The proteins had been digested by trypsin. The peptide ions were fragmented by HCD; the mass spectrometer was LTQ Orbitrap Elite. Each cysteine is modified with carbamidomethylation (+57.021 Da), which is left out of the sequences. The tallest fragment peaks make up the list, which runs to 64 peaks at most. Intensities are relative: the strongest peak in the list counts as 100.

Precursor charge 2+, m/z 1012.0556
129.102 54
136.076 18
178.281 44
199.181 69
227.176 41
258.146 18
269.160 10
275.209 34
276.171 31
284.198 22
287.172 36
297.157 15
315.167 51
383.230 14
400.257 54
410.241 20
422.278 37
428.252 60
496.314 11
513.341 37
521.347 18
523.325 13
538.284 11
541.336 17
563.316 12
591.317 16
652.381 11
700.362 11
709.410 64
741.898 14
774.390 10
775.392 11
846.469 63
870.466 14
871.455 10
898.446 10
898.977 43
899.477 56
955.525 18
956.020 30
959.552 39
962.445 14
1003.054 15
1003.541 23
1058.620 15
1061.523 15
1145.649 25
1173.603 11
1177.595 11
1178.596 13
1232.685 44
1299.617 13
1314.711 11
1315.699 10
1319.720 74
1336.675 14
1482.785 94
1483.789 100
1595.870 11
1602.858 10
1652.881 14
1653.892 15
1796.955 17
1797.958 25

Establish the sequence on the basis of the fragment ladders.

Precursor m/z 1012.0556 at 2+ works out to 2022.097 Da neutral mass.

y ions in order from the C-terminus, measured from water plus a proton (19.018):
y2 275.209: +256.191 = a gap consistent with K + K
y3 422.278: +147.069 = F
y4 521.347: +99.069 = V
y5 652.381: +131.034 = M
y6 709.410: +57.029 = G
y7 846.469: +137.059 = H
y8 959.552: +113.083 = L/I
y9 1058.620: +99.068 = V
y10 1145.649: +87.029 = S
y11 1232.685: +87.036 = S
y12 1319.720: +87.035 = S
y13 1482.785: +163.065 = Y
y14 1595.870: +113.085 = L/I
y15 1652.881: +57.011 = G
The last y ion falls 370.22 short of MH+, which corresponds to residues not identified by this step

The b-ion series, read from the N-terminus, with a start of 1.007 (one proton):
b2 227.176: +226.169 = a gap consistent with L/I + L/I
b3 284.198: +57.022 = G
b5 428.252: +144.054 = maybe G + S; order not shown
b6 541.336: +113.084 = L/I
b? 1314.711: +773.375 = residues not identified by this step

b 284.198 plus y 1652.881 differs from the neutral mass plus two protons by 87.03 = S

These steps get as far as [gap 226.169]GSGLYSSSVLHGMVF[gap 256.191], leaving the gaps open. Any L could be I.

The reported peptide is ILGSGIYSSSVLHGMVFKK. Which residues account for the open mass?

226.169 Da is IL, whose residues add up to 226.168.
256.191 Da is KK, whose residues add up to 256.190.
The whole peptide comes to 2022.097 Da, against 2022.097 measured.

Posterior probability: 0.99
Interpreted peaks: y_1-H2O = 129.10, Imm-Y = 136.08, a_2 = 199.18, b_2 = 227.18, internal-LGS = 258.15, y_2 = 275.21, internal-FK = 276.17, b_3 = 284.20, internal-LGSG = 315.17, a_5 = 400.26, b_5-H2O = 410.24, y_3 = 422.28, b_5 = 428.25, a_6 = 513.34, y_4 = 521.35, b_6-H2O = 523.33, b_6 = 541.34, y_5 = 652.38, y_6 = 709.41, y_13++ = 741.90, y_7 = 846.47, y_16++ = 870.47, y_17++ = 898.98, y_17++ 13C = 899.48, y_18++ = 955.53, y_18++ 13C = 956.02, y_8 = 959.55, p-H2O++ = 1003.05, p-NH3++ = 1003.54, y_9 = 1058.62, y_10 = 1145.65, y_11 = 1232.69, b_13 = 1314.71, y_12 = 1319.72, y_13 = 1482.79, y_13 13C = 1483.79, y_14 = 1595.87, y_15 = 1652.88, y_15 13C = 1653.89, y_17 = 1796.96, y_17 13C = 1797.96